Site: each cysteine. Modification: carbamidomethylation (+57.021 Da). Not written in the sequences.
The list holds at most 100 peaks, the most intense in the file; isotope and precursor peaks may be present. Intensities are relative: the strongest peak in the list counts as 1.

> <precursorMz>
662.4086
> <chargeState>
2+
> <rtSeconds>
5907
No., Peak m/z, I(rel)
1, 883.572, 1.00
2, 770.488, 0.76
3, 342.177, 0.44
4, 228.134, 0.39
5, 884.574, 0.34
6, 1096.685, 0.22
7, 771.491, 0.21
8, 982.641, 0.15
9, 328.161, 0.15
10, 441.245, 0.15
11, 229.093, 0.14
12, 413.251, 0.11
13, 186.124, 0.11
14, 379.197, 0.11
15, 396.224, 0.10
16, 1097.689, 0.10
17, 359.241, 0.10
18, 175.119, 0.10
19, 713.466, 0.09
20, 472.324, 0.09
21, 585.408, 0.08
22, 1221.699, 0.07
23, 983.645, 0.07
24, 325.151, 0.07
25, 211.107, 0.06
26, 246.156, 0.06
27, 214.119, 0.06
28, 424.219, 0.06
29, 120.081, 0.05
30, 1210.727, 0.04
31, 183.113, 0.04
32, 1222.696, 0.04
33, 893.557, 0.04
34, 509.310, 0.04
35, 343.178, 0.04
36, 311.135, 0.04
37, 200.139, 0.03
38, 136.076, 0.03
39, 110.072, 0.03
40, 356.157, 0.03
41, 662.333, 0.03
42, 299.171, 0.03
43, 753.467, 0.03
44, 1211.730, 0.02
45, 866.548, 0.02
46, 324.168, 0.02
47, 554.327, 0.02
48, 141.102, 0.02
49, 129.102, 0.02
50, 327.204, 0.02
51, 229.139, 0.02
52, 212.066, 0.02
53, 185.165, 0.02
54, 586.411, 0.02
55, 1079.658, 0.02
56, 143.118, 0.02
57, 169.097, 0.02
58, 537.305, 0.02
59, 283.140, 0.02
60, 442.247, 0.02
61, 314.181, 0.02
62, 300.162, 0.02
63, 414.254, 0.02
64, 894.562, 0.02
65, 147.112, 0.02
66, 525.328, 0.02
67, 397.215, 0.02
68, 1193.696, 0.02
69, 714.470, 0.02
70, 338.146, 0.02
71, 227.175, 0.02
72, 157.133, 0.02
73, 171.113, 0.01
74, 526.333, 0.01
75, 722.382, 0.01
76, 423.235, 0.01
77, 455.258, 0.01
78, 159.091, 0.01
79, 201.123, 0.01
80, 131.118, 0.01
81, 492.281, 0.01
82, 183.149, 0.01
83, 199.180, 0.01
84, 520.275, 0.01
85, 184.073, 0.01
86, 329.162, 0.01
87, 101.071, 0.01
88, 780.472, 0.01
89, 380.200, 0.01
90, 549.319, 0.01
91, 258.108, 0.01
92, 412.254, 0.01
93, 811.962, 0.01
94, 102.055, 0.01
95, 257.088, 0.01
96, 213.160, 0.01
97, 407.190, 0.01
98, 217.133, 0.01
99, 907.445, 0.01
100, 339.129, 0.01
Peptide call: INNVLGQILLAR (confidence 0.99)
PTMs: none; Molecular formula: C59H106N18O16; Theoretical neutral mass: 1322.8034 Da; Matched intensity: 85%; Bonds covered: 11 of 11; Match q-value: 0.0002; Order not fixed by the main ion series: none
Ions assigned: y(1) (175.119); y(2) (246.156); y(3) (359.241); y(4) (472.324); y(5) (585.408); y(6) (713.466); y(7) (770.488); y(8) (883.572); y(9) (982.641); y(10) (1096.685); y(11) (1210.727); b(2) (228.134); b(3) (342.177); b(4) (441.245); b(5) (554.327); y(7)-NH3 (753.467); y(8)-NH3 (866.548); y(10)-NH3 (1079.658); y(11)-NH3 (1193.696); b(2)-NH3 (211.107); b(3)-H2O (324.168); b(3)-NH3 (325.151); b(4)-H2O (423.235); b(4)-NH3 (424.219); b(5)-NH3 (537.305); b(7)-NH3 (722.382); a(2) (200.139); a(3) (314.181); a(4) (413.251); a(5) (526.333); internal LG-CO (143.118); internal LG (171.113); internal VL-CO (185.165); internal NV-CO (186.124); internal IL-CO (199.180); internal VL (213.160); internal NV (214.119); internal IL (227.175); internal NN (229.093); internal LGQ (299.171); internal NVL (327.204); internal NNV (328.161); internal LGQI (412.254); Q immonium (101.071); b(2) iso1 (229.139); internal NNV iso1 (329.162); b(3) iso1 (343.178); a(4) iso1 (414.254); b(4) iso1 (442.247); y(5) iso1 (586.411); y(6) iso1 (714.470); y(7) iso1 (771.491); y(8) iso1 (884.574); y(9) iso1 (983.645); y(10) iso1 (1097.689); y(11) iso1 (1211.730)

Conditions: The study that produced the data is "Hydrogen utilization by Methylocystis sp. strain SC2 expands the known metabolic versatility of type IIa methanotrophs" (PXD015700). The sample was prepared from Methylocystis hydrogenophila. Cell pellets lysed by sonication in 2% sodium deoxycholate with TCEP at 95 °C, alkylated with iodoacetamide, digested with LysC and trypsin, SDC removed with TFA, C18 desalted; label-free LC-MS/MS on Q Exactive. The sample: strain: SC2; material: cells. For digestion, trypsin was used. Instrument used: Q Exactive.